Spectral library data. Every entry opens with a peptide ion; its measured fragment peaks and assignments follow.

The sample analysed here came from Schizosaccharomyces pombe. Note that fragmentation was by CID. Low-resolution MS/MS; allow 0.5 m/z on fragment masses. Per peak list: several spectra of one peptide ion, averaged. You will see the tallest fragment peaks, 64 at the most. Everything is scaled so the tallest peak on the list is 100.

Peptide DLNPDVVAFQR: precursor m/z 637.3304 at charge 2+
201.20 5 a2+
229.20 4 b2+
303.30 4 y2+
343.20 8 b3+
427.30 4
450.30 10 y3+
466.40 8 y8++
498.20 3
514.60 5
521.30 26 y4+
523.30 38 y9++
524.00 3
538.10 4
546.40 3
574.80 3
583.90 8
585.50 6
592.60 7
593.40 4
595.00 4
595.60 6
599.30 6
600.70 4
601.80 17
602.30 8 y5-H2O+
604.20 4
606.20 11
607.50 5
609.90 7
610.70 32
613.40 3
614.70 6
616.20 8
617.20 5
618.40 11
619.30 26
620.30 31 y5+
621.50 6
622.60 4
623.50 4
624.80 9
625.50 9
626.80 5
627.60 20
628.10 34 precursor-H2O++
629.00 10
654.30 8 b6+
656.40 7
719.50 5 y6+
735.30 3 b7-H2O+
736.40 6 b7-NH3+
753.40 15 b7+
757.50 7
775.60 4
824.30 7 b8+
828.50 9
829.60 5
832.50 3
834.40 4 y7+
931.50 100 y8+
932.50 11 y8+ iso1
971.50 4 b9+
1045.50 14 y9+
1099.40 3 b10+
Confidence: 0.99

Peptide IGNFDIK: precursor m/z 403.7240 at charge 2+
129.00 15
147.10 10 y1+
171.10 12 b2+
201.20 9
242.20 14
260.20 91 y2+
261.10 7
272.40 9
275.20 7
276.30 7
285.10 14 b3+
288.20 9
290.20 7
292.20 14
320.20 10
323.90 8
325.30 10
346.30 11
347.30 8
351.10 10
358.10 10
359.30 13
367.20 11
368.40 14
371.80 11
373.60 10
375.20 11 y3+
376.40 10
377.10 15
380.40 8
381.30 22
383.20 9
385.30 100
386.10 68
387.20 11
388.50 10
391.40 10
392.70 7
394.60 94 precursor-H2O++
396.00 14
397.30 18
397.70 7
462.60 8
475.00 11
480.50 8
485.20 7
486.30 25
487.40 13
490.00 9
519.50 12
520.40 13
522.30 15 y4+
523.20 9
529.30 10
530.40 30
531.30 10
547.20 100 b5+
548.30 20 b5+ iso1
636.30 55 y5+
637.50 12
648.40 10
660.40 10
693.30 76 y6+
694.40 23 y6+ iso1
Confidence: 0.99